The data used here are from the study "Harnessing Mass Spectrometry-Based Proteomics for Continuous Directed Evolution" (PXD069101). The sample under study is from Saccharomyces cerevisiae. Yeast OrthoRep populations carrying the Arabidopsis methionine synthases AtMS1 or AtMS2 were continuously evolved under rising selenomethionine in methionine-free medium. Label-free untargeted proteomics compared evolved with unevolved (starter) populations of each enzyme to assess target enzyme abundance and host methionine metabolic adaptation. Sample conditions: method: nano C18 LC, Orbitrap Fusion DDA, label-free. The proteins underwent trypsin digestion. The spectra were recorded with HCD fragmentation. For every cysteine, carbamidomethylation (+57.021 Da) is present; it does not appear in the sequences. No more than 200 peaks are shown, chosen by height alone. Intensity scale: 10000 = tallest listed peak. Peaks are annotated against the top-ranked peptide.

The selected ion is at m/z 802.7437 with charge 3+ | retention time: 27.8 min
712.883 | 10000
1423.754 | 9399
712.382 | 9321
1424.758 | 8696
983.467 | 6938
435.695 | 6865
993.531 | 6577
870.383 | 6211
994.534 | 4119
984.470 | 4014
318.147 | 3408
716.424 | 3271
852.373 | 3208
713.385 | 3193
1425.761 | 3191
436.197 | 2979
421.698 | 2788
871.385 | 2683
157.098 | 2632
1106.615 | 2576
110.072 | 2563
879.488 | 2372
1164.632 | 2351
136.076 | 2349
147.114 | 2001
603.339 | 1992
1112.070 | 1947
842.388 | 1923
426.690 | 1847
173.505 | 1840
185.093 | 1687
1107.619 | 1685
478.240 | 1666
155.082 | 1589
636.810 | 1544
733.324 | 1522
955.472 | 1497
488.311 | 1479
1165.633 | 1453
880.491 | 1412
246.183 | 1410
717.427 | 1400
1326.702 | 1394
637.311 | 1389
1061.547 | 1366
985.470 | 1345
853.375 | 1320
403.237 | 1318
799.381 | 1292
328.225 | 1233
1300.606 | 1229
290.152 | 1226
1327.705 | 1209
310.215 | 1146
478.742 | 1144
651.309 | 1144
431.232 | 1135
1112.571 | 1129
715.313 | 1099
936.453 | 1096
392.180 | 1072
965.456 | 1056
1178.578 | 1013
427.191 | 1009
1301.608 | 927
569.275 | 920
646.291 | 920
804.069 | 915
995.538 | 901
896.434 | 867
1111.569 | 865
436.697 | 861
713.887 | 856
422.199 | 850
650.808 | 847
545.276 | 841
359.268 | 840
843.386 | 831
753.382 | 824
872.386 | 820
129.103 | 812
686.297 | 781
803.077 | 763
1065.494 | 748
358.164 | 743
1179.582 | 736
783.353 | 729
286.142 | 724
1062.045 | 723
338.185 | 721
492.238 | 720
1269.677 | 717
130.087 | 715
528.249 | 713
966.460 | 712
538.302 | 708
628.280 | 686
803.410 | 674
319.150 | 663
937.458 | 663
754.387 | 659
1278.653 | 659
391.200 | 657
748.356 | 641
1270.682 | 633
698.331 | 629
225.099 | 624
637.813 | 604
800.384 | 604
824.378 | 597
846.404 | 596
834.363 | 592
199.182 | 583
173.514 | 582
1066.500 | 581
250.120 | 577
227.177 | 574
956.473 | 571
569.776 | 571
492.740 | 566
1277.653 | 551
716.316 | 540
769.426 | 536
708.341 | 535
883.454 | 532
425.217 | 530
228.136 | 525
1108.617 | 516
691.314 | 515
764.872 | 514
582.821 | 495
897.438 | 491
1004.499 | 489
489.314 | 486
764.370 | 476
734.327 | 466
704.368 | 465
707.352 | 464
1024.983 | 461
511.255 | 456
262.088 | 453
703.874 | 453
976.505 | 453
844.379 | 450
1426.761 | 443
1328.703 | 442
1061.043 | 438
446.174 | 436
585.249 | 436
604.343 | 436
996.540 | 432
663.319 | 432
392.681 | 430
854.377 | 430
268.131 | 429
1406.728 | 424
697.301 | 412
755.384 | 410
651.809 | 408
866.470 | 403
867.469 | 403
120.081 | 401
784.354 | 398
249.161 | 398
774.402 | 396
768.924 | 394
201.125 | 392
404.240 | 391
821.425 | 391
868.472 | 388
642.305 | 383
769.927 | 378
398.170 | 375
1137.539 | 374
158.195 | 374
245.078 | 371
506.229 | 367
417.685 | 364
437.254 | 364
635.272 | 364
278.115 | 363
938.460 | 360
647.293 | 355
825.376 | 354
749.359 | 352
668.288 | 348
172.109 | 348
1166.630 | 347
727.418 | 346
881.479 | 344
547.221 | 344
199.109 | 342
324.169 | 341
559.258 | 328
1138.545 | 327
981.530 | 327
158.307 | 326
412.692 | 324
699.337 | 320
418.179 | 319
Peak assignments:
imm(H)	110.072
y1-H2O	129.103
y1-NH3	130.087
imm(Y)	136.076
y1	147.114
internal PG	155.082
a2	157.098
b2	185.093
internal PT	199.109
internal TV	201.125
internal SH	225.099
internal IN	228.136
internal DE	245.078
y2	246.183
internal NY-CO	250.120
internal TC	262.088
b3-H2O	268.131
internal NY	278.115
b3	286.142
internal PGY	318.147
internal PGY isotope	319.150
internal VSH	324.169
internal SHI	338.185
internal LDE	358.164
y3	359.268
internal YIN	391.200
a4	418.179
internal TVSH	425.217
b8-H2O++	426.690
b8-H2O++ isotope	427.191
internal IPGY	431.232
b8++	435.695
b8++ isotope	436.197
b8++ 2nd isotope	436.697
internal VSHI	437.254
b4	446.174
y4	488.311
y4 isotope	489.314
b9++	492.238
b9++ isotope	492.740
internal NYLD	506.229
internal PGYIN	545.276
b5	547.221
internal PTCTV	559.258
b11++	569.275
b11++ isotope	569.776
y5	603.339
y5 isotope	604.343
b6-H2O	628.280
b6	646.291
b6 isotope	647.293
b12++	650.808
b12++ isotope	651.309
b12++ 2nd isotope	651.809
y12-NH3++	703.874
b13++	707.352
internal PGYINY	708.341
y12++	712.382
y12++ isotope	712.883
y12++ 2nd isotope	713.385
y12++ 3rd isotope	713.887
b7-H2O	715.313
b7-H2O isotope	716.316
y6	716.424
y6 isotope	717.427
b7	733.324
b7 isotope	734.327
b14++	764.370
b14++ isotope	764.872
y13++	768.924
y13++ isotope	769.426
y13++ 2nd isotope	769.927
a8	842.388
a8 isotope	843.386
b8-H2O	852.373
b8-H2O isotope	853.375
b8-H2O 2nd isotope	854.377
b8	870.383
b8 isotope	871.385
b8 2nd isotope	872.386
y7	879.488
y7 isotope	880.491
a9	955.472
a9 isotope	956.473
b9-H2O	965.456
b9-H2O isotope	966.460
y8-NH3	976.505
b9	983.467
b9 isotope	984.470
b9 2nd isotope	985.470
y8	993.531
y8 isotope	994.534
y8 2nd isotope	995.538
y8 3rd isotope	996.540
y18++	1061.043
y9	1106.615
y9 isotope	1107.619
y9 2nd isotope	1108.617
y19++	1111.569
y19++ isotope	1112.070
y19++ 2nd isotope	1112.571
b11	1137.539
b11 isotope	1138.545
y10	1269.677
y10 isotope	1270.682
b12	1300.606
b12 isotope	1301.608
y11	1326.702
y11 isotope	1327.705
y11 2nd isotope	1328.703
y12-NH3	1406.728
y12	1423.754
y12 isotope	1424.758
y12 2nd isotope	1425.761
y12 3rd isotope	1426.761
Likeliest peptide: SPTCTVSHIPGYINYLDELVK
Estimated probability: 98%
Not ruled out: n/a
Modifications: only the fixed ones
Molecular formula: C108H168N26O34S
Bond coverage: 19 of 20
Organism: Saccharomyces cerevisiae
Specificity: one end was not made by the enzyme
Order taken from the database: S1-P2